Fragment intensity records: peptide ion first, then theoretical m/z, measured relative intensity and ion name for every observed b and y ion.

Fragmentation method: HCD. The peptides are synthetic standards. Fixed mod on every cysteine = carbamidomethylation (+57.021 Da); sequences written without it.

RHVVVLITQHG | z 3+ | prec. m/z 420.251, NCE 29
[
213.098; 999 [y2]
246.656; 196 [b4^2]
278.148; 68 [y5^2]
294.167; 214 [b2]
296.190; 173 [b5^2]
341.157; 91 [y3]
393.236; 519 [b3]
442.204; 775 [y4]
492.304; 569 [b4]
555.289; 382 [y5]
591.373; 591 [b5]
668.373; 265 [y6]
704.457; 207 [b6]
767.441; 135 [y7]
]

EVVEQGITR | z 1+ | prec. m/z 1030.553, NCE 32
[
175.119; 593 [y1]
229.118; 361 [b2]
276.167; 106 [y2]
328.187; 140 [b3]
389.251; 48 [y3]
446.272; 146 [y4]
457.229; 157 [b4]
574.331; 999 [y5]
585.288; 112 [b5]
642.309; 310 [b6]
755.393; 60 [b7]
901.510; 410 [y8]
]

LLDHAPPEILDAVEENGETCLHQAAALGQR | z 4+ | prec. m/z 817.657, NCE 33
[
175.119; 556 [y1]
227.175; 397 [b2]
240.134; 101 [b4^2]
342.202; 147 [b3]
360.199; 336 [y3]
437.227; 449 [b8^2]
473.283; 155 [y4]
476.260; 109 [y9^2]
479.261; 98 [b4]
493.769; 419 [b9^2]
544.320; 243 [y5]
550.298; 583 [b5]
550.311; 583 [b10^2]
607.824; 673 [b11^2]
612.817; 140 [y11^2]
615.357; 254 [y6]
643.343; 295 [b12^2]
663.341; 326 [y12^2]
686.394; 469 [y7]
756.373; 372 [y14^2]
813.394; 588 [y15^2]
873.446; 999 [b8]
877.916; 598 [y16^2]
907.452; 187 [b17^2]
942.437; 702 [y17^2]
951.512; 534 [y9]
986.531; 654 [b9]
991.971; 200 [y18^2]
1099.615; 176 [b10]
1285.679; 389 [b12]
]

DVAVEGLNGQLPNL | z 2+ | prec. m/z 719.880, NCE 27
[
132.102; 291 [y1]
215.103; 100 [b2]
246.145; 104 [y2]
286.140; 854 [b3]
343.198; 999 [y3]
385.208; 148 [b4]
456.282; 155 [y4]
684.356; 140 [b7]
983.479; 132 [b10]
1054.553; 66 [y10]
1096.563; 146 [b11]
1153.621; 73 [y11]
]

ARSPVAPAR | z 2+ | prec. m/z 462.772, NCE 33
[
175.119; 999 [y1]
228.146; 196 [b2]
343.209; 272 [y3]
582.336; 926 [b6]
610.367; 742 [y6]
697.399; 911 [y7]
750.426; 351 [b8]
]

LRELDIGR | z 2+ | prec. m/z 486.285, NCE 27
[
175.119; 109 [y1]
232.140; 23 [y2]
270.192; 38 [b2]
345.224; 999 [y3]
399.229; 29 [b7^2]
399.235; 29 [b3]
429.743; 30 [y7^2]
460.251; 37 [y4]
512.319; 17 [b4]
573.336; 47 [y5]
627.346; 859 [b5]
702.378; 123 [y6]
740.430; 50 [b6]
797.452; 66 [b7]
]

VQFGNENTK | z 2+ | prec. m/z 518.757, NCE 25
[
147.113; 6 [y1]
228.134; 527 [b2]
248.160; 6 [y2]
362.203; 16 [y3]
375.203; 42 [b3]
405.193; 19 [y7^2]
432.224; 4 [b4]
469.222; 100 [y8^2]
491.246; 12 [y4]
605.289; 22 [y5]
662.310; 198 [y6]
809.379; 999 [y7]
937.437; 28 [y8]
]

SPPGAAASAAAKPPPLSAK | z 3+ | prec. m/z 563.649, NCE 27
[
147.113; 16 [y1]
185.092; 193 [b2]
282.145; 18 [b3]
305.182; 5 [y3]
339.166; 11 [b4]
355.216; 24 [y7^2]
410.203; 7 [b5]
515.319; 4 [y5]
552.278; 5 [b7]
604.854; 11 [y13^2]
612.372; 10 [y6]
640.372; 32 [y14^2]
675.891; 23 [y15^2]
704.401; 101 [y16^2]
709.424; 135 [y7]
752.928; 999 [y17^2]
781.384; 5 [b10]
837.519; 13 [y8]
852.421; 15 [b11]
908.556; 16 [y9]
979.594; 12 [y10]
1050.631; 9 [y11]
1137.663; 12 [y12]
]

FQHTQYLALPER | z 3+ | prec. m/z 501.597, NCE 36
[
175.119; 747 [y1]
201.111; 78 [y3^2]
304.162; 139 [y2]
401.214; 999 [y3]
413.193; 115 [b3]
514.298; 338 [y4]
585.336; 984 [y5]
642.299; 217 [b5]
698.420; 128 [y6]
805.363; 210 [b6]
861.483; 82 [y7]
989.484; 53 [b8]
]

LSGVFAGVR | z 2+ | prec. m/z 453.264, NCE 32
[
175.119; 124 [y1]
201.123; 228 [b2]
258.145; 118 [b3]
274.187; 12 [y2]
275.161; 30 [y5^2]
324.695; 6 [y6^2]
331.209; 121 [y3]
357.213; 20 [b4]
402.246; 253 [y4]
504.282; 4 [b5]
549.314; 929 [y5]
648.383; 114 [y6]
705.404; 967 [y7]
792.436; 999 [y8]
]

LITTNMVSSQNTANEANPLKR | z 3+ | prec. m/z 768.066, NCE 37
[
175.119; 798 [y1]
227.175; 849 [b2]
303.214; 219 [y2]
328.223; 122 [b3]
416.298; 49 [y3]
513.351; 999 [y4]
627.394; 437 [y5]
674.354; 70 [b6]
678.355; 64 [y12^2]
698.431; 638 [y6]
721.871; 66 [y13^2]
765.387; 285 [y14^2]
814.921; 107 [y15^2]
827.473; 351 [y7]
880.441; 107 [y16^2]
941.516; 816 [y8]
1012.553; 677 [y9]
1113.601; 414 [y10]
1227.644; 527 [y11]
1355.703; 190 [y12]
1442.735; 228 [y13]
1529.767; 582 [y14]
]

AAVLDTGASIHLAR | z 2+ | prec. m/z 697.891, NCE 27
[
143.081; 228 [b2]
175.119; 161 [y1]
242.150; 935 [b3]
246.156; 128 [y2]
355.234; 125 [b4]
359.240; 131 [y3]
463.264; 157 [y9^2]
470.261; 142 [b5]
496.299; 388 [y4]
518.775; 114 [b11^2]
520.778; 195 [y10^2]
571.309; 102 [b6]
577.320; 589 [y11^2]
609.383; 78 [y5]
626.854; 375 [y12^2]
696.415; 267 [y6]
767.452; 158 [y7]
824.474; 573 [y8]
925.521; 661 [y9]
1036.542; 96 [b11]
1040.548; 999 [y10]
1153.632; 496 [y11]
]